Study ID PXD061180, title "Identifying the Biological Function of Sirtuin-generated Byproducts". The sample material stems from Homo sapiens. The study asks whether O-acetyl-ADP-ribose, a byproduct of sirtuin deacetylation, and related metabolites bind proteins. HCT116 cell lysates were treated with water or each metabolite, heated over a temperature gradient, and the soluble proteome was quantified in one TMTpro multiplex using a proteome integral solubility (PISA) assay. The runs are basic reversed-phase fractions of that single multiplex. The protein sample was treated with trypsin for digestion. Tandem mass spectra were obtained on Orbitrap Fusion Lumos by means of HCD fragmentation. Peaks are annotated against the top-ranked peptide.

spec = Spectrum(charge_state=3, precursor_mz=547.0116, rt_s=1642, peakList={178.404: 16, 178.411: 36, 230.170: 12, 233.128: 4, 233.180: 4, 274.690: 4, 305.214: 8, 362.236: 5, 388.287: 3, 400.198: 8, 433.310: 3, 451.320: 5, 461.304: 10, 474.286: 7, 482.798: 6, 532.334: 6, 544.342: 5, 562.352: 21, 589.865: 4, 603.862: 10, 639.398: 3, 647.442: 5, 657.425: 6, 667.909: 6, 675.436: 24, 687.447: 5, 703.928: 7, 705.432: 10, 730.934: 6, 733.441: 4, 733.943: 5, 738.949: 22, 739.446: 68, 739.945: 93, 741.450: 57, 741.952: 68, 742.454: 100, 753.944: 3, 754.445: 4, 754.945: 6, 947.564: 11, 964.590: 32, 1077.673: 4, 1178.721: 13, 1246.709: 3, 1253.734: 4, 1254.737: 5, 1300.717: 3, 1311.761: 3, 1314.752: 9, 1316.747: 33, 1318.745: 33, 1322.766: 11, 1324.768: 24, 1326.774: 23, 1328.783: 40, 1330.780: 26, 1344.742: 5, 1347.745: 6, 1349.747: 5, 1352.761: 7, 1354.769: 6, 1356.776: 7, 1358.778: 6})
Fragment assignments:
451.32: y1 +K[TMTpro]
274.69: y2^2+ +P
964.59: y5 +PYR
482.80: y5^2+
1077.67: y6 +I
1178.72: y7 +T
589.87: y7^2+
639.40: y8^2+ +V
362.24: b1 +[TMTpro]-G
461.30: b2 +V
562.35: b3 +T
675.44: b4 +I
687.45: y3-NH3
947.56: y5-NH3
474.29: y5-NH3^2+
544.34: b3-H2O
657.43: b4-H2O
433.31: a2
647.44: a4
305.21: cleaved tag
Potential peptides:
  [TMTpro]-GVTIPYRPK[TMTpro] (almost certain, 99%)
Mods: a TMTpro tag on the N-terminus and a TMTpro tag on K9; Cleavages seen: 6 of 8; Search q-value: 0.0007; From protein: Poly(rC)-binding protein 2 (PCBP2, Q15366); Protein positions: 177-185; Taxon: Homo sapiens; Neutral mass: 1638.013 Da; Order taken from the database: P5-R7